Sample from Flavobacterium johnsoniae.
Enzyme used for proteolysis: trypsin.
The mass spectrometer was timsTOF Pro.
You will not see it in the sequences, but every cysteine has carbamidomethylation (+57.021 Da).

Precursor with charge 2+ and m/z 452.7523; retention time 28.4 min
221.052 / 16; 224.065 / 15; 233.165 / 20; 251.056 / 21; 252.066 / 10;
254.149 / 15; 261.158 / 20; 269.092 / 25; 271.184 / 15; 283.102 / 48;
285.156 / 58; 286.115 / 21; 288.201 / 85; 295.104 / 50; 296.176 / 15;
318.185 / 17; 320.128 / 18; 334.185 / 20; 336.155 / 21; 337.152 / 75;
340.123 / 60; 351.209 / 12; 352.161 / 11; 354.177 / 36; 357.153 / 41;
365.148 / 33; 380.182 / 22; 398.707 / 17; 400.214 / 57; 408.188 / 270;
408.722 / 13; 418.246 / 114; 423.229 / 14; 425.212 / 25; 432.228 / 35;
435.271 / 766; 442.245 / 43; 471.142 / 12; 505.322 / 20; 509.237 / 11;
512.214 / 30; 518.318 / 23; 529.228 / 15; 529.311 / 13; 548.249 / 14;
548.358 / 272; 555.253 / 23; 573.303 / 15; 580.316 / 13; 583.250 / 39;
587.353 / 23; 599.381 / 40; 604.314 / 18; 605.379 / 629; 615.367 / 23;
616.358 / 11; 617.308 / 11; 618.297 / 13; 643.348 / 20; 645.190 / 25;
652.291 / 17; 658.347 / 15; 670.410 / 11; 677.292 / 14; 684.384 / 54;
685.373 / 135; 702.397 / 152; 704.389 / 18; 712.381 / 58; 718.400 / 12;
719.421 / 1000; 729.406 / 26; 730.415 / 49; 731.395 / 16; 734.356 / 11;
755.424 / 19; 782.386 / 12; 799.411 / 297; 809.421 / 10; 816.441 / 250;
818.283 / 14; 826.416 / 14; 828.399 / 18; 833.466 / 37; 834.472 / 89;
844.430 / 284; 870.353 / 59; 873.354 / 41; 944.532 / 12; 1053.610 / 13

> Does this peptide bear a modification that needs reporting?
Nope.

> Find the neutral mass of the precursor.
Subtract 1.00728 from the m/z and multiply the result by 2: 903.490 Da.

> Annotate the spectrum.
y2 (288.201) | y3 (435.271) | y4 (548.358) | y5 (605.379) | y6 (719.421) | y7 (833.466) | b4 (357.153) | b6 (617.308) | y3-NH3 (418.246) | y6-NH3 (702.397) | y7-NH3 (816.441) | y7-NH3²⁺ (408.722) | b3-NH3 (283.102) | b4-NH3 (340.123) | b7-H2O (712.381) | internal-NGL (285.156) | internal-NNG (286.115) | internal-GLF (318.185) | internal-NGLF (432.228)

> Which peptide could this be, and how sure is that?
ANNGLFIR
How sure: very high

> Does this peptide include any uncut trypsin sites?
None present.

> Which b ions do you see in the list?
b4 and b6.